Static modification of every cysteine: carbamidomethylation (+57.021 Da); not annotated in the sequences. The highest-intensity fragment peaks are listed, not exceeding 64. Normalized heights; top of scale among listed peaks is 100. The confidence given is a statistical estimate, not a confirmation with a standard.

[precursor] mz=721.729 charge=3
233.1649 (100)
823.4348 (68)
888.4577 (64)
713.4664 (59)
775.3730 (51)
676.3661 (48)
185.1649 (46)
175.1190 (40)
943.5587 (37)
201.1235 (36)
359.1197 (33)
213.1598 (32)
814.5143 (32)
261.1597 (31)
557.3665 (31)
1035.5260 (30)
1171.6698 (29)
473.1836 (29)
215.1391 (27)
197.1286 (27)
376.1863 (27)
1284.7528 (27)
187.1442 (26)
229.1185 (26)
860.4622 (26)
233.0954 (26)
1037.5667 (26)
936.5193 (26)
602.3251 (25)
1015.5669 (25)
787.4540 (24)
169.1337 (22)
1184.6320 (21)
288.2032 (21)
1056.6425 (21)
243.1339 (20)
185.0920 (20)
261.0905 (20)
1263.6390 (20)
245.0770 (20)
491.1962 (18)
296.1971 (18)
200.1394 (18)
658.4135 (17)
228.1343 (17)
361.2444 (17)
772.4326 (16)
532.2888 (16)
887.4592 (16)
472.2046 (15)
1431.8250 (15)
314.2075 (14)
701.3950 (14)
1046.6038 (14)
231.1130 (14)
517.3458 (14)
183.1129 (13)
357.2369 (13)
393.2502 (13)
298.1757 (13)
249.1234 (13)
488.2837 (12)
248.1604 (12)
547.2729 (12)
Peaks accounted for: {"y2": 248.1604, "y3": 361.2444, "y5": 557.3665, "y6": 658.4135, "y7": 787.4540, "y9": 1015.5669, "b4": 532.2888, "b6": 775.3730, "b7": 888.4577, "b8": 1035.5260, "b10": 1263.6390, "a7": 860.4622}
Proposed peptide: RFLDENLFLDIETPVLTK
Confidence: 99%
PTMs: none; Elemental formula: C100H159N23O30; Monoisotopic mass: 2162.1623 Da; Bonds covered: 11 of 17; Measured neutral mass: 2162.165 Da; Order not fixed by the main ion series: R1-D4, E5-N6, P14-V15, T17-K18

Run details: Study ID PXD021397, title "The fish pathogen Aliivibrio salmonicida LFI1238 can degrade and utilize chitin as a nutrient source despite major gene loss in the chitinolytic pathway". Species of origin: Aliivibrio salmonicida LFI1238. Recorded for this sample: strain: LFI1238; medium: minimal medium with 1% beta-chitin as sole carbon source; time: mid-exponential phase. The digesting enzyme was trypsin. Measured on Q Exactive (HCD).